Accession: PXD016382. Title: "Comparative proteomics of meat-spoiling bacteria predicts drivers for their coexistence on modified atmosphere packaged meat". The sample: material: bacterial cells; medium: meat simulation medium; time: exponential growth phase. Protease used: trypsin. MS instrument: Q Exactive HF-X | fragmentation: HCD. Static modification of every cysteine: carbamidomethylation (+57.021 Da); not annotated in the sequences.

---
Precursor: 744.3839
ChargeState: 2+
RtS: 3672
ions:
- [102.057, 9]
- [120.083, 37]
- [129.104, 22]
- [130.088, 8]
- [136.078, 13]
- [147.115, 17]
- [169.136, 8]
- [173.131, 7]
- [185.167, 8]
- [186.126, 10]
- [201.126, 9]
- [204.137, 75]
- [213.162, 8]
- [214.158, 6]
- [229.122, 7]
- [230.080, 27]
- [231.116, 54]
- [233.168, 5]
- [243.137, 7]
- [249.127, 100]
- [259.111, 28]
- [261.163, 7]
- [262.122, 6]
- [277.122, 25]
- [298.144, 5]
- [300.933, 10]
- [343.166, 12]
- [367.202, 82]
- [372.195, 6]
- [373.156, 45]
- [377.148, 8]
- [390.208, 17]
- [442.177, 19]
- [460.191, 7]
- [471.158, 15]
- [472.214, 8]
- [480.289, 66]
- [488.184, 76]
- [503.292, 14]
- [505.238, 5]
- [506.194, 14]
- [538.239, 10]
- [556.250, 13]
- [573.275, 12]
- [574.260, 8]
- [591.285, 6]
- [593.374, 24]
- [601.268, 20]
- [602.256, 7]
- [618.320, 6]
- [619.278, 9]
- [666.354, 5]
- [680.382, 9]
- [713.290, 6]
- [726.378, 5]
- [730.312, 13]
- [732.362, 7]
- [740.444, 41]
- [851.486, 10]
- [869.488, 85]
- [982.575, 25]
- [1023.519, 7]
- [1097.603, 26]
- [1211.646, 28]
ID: EFNDIEFILYGK - 0.99
PTMs: none | Elemental formula: C71H102N14O21 | Calculated monoisotopic mass: 1486.7344 Da | Bond coverage: 10 of 11 | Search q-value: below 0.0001 | Source protein: Phosphate acyltransferase (plsX, A0AAW8R9F9) | Organism: Carnobacterium divergens | Measured neutral mass: 1486.753 Da | Stretches of unproven order: E1-F2
Explained peaks: a1 102.057, F immonium 120.083, y1-H2O 129.104, y1-NH3 130.088, Y immonium 136.078, y1 147.115, y2-H2O 186.126, int DI-CO 201.126, y2 204.137, int DI 229.122, int ND 230.080, int FI-CO 233.168, int IE 243.137, a2 249.127, b2-H2O 259.111, int FI 261.163, int FN 262.122, b2 277.122, int NDI 343.166, y3 367.202, int IEF-H2O 372.195, b3-H2O 373.156, int FND 377.148, int IEF 390.208, int NDIE 472.214, y4 480.289, b4-H2O 488.184, int IEFI 503.292, int DIEF 505.238, b4 506.194, a5 591.285, y5 593.374, b5-H2O 601.268, b5-NH3 602.256, b5 619.278, b6-H2O 730.312, y6 740.444, y7-H2O 851.486, y7 869.488, y8 982.575, y9 1097.603, y10 1211.646